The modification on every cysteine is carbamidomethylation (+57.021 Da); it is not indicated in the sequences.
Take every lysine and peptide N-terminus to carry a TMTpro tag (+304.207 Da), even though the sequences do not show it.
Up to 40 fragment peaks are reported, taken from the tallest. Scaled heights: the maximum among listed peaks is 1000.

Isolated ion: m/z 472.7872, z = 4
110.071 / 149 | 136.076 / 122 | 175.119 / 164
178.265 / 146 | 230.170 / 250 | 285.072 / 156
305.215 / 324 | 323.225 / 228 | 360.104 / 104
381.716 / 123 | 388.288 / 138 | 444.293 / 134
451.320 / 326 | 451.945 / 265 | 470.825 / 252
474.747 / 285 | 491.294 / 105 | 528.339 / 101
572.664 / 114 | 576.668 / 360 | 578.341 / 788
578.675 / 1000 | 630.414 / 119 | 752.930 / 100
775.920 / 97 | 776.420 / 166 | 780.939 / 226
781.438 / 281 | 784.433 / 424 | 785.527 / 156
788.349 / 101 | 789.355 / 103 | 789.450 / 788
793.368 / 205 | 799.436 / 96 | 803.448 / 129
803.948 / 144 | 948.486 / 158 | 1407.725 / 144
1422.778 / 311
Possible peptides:
- WRDADGKK (confidence 0.90)
Error: +2.6 ppm | Share of listed intensity explained: 18% | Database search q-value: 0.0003 | Source protein: Large ribosomal subunit protein uL3-like (Rpl3l, E9PWZ3) | Residues: 137-144 | Species: Mus musculus
Identified fragments:
- 305.215: tag ion
- 381.716: b3²⁺
- 451.320: y1
- 470.825: y3²⁺
- 474.747: b5²⁺
- 491.294: b1
- 528.339: y4²⁺
- 948.486: b5

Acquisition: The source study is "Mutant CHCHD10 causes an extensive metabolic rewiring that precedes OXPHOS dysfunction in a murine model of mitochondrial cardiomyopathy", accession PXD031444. This one is from Mus musculus. Proteins were subjected to digestion with trypsin. The spectra come from Orbitrap Fusion Lumos, and fragmentation was by HCD.